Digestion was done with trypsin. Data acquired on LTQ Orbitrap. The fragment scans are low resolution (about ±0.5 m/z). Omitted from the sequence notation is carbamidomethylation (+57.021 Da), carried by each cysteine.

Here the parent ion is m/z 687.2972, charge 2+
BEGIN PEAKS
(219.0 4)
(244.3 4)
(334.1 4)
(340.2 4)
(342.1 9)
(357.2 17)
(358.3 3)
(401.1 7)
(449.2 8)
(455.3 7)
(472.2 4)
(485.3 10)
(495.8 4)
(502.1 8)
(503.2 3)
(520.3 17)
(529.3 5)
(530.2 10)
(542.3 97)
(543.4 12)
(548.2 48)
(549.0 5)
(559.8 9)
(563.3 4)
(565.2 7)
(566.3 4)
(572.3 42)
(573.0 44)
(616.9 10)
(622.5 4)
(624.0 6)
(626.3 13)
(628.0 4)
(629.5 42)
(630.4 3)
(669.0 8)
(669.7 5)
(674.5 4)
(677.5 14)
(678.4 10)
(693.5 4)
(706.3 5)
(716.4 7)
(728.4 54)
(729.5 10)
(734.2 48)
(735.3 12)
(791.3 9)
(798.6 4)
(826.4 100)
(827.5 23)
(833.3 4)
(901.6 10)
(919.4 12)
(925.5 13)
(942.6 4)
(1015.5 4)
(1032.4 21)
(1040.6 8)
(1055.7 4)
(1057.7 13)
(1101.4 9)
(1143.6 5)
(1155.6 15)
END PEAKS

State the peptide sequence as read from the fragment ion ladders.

In neutral form, the 2+ precursor at m/z 687.2972 has a mass of 1372.580 Da.

y series, read from the C-terminus, beginning at water plus a proton (19.018):
y2 342.1: +323.1 = a mass that would fit C(+57.02) + Y, or H + W
y3 455.3: +113.2 = L/I
y(n) 826.4: +371.1 = an unread stretch
y(n) 925.5: +99.1 = V
y(n) 1040.6: +115.1 = D
y(n) 1155.6: +115.0 = D
How far from the last y ion to MH+? 218.0 = a mass that would fit A + F, or A + M(+15.99), or M + S

The b series is read from the N-terminus and starts from a proton (1.007):
b2 219.0: +218.0 = a mass that would fit A + F, or A + M(+15.99), or M + S
b3 334.1: +115.1 = D
b4 449.2: +115.1 = D
b5 548.2: +99.0 = V
b6 734.2: +186.0 = W
b7 791.3: +57.1 = G
b8 919.4: +128.1 = K/Q
b9 1032.4: +113.0 = L/I
Delta (MH+ - H2O - last b): 323.2 = a mass that would fit C(+57.02) + Y, or H + W

Partial sequence: {218.0}DDVWG(K/Q)L{323.1}. L stands for leucine or isoleucine, which have the same mass.

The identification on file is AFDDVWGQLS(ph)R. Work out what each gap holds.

AF weighs 218.106, for the gap of 218.0.
S(ph)R weighs 323.099, for the gap of 323.1.
Its calculated mass is 1372.581 Da, and the precursor gives 1372.580.

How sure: confident
Ion assignments: [(342.1, "y2"), (455.3, "y3"), (826.4, "y6"), (925.5, "y7"), (1040.6, "y8"), (1155.6, "y9"), (219.0, "b2"), (334.1, "b3"), (449.2, "b4"), (548.2, "b5"), (734.2, "b6"), (791.3, "b7"), (919.4, "b8"), (1032.4, "b9"), (244.3, "y2-H3PO4"), (357.2, "y3-H3PO4"), (485.3, "y4-H3PO4"), (542.3, "y5-H3PO4"), (728.4, "y6-H3PO4"), (942.6, "y8-H3PO4"), (1057.7, "y9-H3PO4"), (529.3, "y9-H3PO4 2+"), (530.2, "b5-H2O"), (716.4, "b6-H2O"), (901.6, "b8-H2O"), (1015.5, "b9-NH3"), (1101.4, "b10-H3PO4"), (520.3, "a5"), (358.3, "y3-H3PO4 isotope"), (543.4, "y5-H3PO4 isotope"), (549.0, "b5 isotope"), (729.5, "y6-H3PO4 isotope"), (735.3, "b6 isotope")]